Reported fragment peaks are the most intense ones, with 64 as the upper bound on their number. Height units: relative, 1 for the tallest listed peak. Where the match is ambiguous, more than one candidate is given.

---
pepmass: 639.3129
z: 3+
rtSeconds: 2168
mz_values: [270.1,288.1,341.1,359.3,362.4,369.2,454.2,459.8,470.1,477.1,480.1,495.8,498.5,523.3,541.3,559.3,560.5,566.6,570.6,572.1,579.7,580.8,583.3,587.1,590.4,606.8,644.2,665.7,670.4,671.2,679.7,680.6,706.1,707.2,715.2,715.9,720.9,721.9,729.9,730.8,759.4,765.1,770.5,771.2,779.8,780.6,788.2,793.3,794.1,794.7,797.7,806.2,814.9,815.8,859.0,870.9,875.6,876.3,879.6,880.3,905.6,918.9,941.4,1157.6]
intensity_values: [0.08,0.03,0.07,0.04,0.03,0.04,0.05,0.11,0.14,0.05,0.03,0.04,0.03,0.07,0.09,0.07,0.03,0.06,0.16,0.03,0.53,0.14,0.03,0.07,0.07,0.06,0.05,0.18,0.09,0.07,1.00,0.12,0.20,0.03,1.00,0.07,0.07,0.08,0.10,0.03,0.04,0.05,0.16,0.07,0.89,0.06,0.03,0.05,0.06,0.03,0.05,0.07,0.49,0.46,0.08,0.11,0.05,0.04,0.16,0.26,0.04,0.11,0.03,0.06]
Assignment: ASEAEAAEPAAPTKDDKSK
Confidence: 99%
Competing matches: -
PTMs: none | Molecular formula: C79H130N22O33 | Theoretical neutral mass: 1914.9171 Da | Bond coverage: 8 of 18 | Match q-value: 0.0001 | Protein: Brain acid soluble protein 1 (BASP1, P80724) | Order not shown by the fragments: A1-S2, A7-E8, P9-A11, P12-D16, K17-K19
Ions assigned:
ion	m/z
y14^2	715.2
y13^2	679.7
y15^2	779.8
y11^2	579.7
y16^2	814.9
y14-H2O^2	706.1
y17^2	879.6
y11-H2O^2 or y11-NH3^2	570.6
y15-H2O^2	770.5
b5-H2O	470.1
y8^2	459.8
y13-H2O^2	670.4
b6-H2O	541.3
b6	559.3
y11	1157.6
b8	759.4
b4	359.3
y3	362.4
b6 M+1	560.5
b3	288.1

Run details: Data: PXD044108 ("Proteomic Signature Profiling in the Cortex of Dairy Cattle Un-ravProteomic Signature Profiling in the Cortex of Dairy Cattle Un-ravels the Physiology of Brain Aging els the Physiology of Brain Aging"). Origin (species): Bos taurus. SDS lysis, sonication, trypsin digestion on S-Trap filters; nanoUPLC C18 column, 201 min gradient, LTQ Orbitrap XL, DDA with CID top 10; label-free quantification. Recorded for this sample: material: brain cortex; health: healthy; treatment: adult (7-12 years). The digest was prepared with trypsin. Fragmentation was done with CID. Fragment tolerance: 0.5 m/z.